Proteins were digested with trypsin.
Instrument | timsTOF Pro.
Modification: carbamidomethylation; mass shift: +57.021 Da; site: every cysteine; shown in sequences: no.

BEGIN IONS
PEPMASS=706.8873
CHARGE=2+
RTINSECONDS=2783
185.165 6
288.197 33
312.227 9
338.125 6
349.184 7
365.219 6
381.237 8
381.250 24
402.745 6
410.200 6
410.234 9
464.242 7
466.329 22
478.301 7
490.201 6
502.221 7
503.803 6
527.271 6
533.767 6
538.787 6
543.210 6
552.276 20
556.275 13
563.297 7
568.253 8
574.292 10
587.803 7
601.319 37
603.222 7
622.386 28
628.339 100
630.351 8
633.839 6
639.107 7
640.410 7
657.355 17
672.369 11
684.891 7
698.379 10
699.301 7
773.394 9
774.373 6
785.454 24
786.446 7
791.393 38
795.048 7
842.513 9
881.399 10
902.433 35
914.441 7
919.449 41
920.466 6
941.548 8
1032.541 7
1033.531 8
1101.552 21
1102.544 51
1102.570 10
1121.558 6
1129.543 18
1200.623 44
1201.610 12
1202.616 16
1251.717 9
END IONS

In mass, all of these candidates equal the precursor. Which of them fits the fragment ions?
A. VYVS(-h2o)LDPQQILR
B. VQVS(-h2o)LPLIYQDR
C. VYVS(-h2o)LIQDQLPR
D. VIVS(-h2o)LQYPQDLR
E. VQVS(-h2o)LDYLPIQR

Option D: VIVS(-h2o)LQYPQDLR. Matches (b and y ions) = 2 for A, 1 for B, 3 for C, 12 for D and 1 for E.

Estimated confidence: 0.90
Fragment matches: 185.165 a2 | 288.197 y2 | 312.227 b3 | 381.250 b4 | 410.234 VS(-h2o)LQ internal | 622.386 b6 | 628.339 y5 | 657.355 y11(2+) | 698.379 parent-NH3(2+) | 773.394 y6-H2O | 774.373 y6-NH3 | 785.454 b7 | 791.393 y6 | 902.433 y7-NH3 | 919.449 y7 | 1032.541 y8 | 1101.552 y9 | 1200.623 y10